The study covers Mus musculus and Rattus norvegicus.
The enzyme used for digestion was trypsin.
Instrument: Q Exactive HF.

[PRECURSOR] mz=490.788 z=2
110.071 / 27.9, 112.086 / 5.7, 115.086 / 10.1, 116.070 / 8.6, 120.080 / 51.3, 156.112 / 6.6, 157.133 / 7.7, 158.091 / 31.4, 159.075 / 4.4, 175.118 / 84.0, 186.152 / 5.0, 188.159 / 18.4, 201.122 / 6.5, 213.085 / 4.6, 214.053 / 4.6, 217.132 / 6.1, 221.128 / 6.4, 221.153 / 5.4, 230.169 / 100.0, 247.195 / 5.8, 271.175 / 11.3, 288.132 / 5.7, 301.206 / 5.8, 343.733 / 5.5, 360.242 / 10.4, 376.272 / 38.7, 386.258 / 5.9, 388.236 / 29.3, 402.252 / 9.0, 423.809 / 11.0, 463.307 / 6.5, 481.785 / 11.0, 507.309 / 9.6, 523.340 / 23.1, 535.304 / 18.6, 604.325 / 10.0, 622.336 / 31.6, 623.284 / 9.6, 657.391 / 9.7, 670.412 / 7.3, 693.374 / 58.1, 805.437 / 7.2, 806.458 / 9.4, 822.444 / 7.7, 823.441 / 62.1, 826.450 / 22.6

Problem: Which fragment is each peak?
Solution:
| m/z | ion |
|---|---|
| 112.086 | R-NH3 immonium |
| 120.080 | F immonium |
| 158.091 | y1-NH3+ |
| 159.075 | int. SA |
| 175.118 | y1+ |
| 230.169 | cleaved tag |
| 271.175 | y2-NH3+ |
| 360.242 | a2+ |
| 388.236 | b2+ |
| 481.785 | precursor-H2O++ |
| 507.309 | a3+ |
| 535.304 | b3+ |
| 604.325 | b4-H2O+ |
| 622.336 | b4+ |
| 693.374 | b5+ |
| 806.458 | b6+ |

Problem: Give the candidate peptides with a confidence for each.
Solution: [+229.1629]-GTFSALR
Confidence: very likely, 90%

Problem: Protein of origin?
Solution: Slit homolog 2 protein (Slit2, Q9R1B9, Mus musculus), residues 414 to 420; it is shared, with other genes numbering 1.